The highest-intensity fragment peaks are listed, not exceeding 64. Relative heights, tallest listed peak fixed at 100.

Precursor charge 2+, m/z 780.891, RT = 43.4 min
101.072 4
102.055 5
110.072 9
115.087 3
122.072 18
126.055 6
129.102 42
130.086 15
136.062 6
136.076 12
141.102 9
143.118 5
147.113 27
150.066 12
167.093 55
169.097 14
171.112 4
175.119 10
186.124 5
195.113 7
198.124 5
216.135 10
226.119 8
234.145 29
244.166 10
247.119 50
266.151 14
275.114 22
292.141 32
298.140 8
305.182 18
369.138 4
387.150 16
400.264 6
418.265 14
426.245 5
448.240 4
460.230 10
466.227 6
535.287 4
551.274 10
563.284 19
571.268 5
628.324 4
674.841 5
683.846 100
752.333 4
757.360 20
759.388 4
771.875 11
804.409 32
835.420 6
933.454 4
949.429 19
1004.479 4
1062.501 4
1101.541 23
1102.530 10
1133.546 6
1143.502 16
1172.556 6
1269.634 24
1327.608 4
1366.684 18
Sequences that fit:
#1 H[Carbamidomethyl]PPAPAEPSSDLASK [0.65]
#2 [Carbamidomethyl]-HPPAPAEPSSDLASK [0.25]
The site of the modification is ambiguous.
Protein: Ribosome-binding protein 1 (RRBP1, Q9P2E9)
Protein positions: 1099-1113
Measured neutral mass: 1559.767 Da
Fragment assignments, assuming the first: 147.113 y1 | 234.145 y2 | 305.182 y3 | 418.265 y4 | 804.409 y8 | 933.454 y9 | 1101.541 y11 | 551.274 y11^2+ | 1269.634 y13 | 1366.684 y14 | 683.846 y14^2+ | 292.141 b2 | 460.230 b4 | 628.324 b6 | 757.360 b7 | 1143.502 b11 | 129.102 y1-H2O | 130.086 y1-NH3 | 216.135 y2-H2O | 674.841 y14-H2O^2+ | 167.093 a1 | 771.875 parent-H2O^2+ | 141.102 internal-PA-CO | 169.097 internal-PA | 195.113 internal-PP | 266.151 internal-PPA | 298.140 internal-PAE | 387.150 internal-PSSD | 466.227 internal-PAPAE | 563.284 internal-PPAPAE | 571.268 internal-PSSDLA | 102.055 immonium E | 110.072 immonium H

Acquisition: The study covers Escherichia coli and Homo sapiens. Recorded for this sample: strain: HEK-293; material: cells; method: Q Exactive, data-dependent HCD, unlabeled. Proteins were cut into peptides with trypsin. Peptides were fragmented with HCD.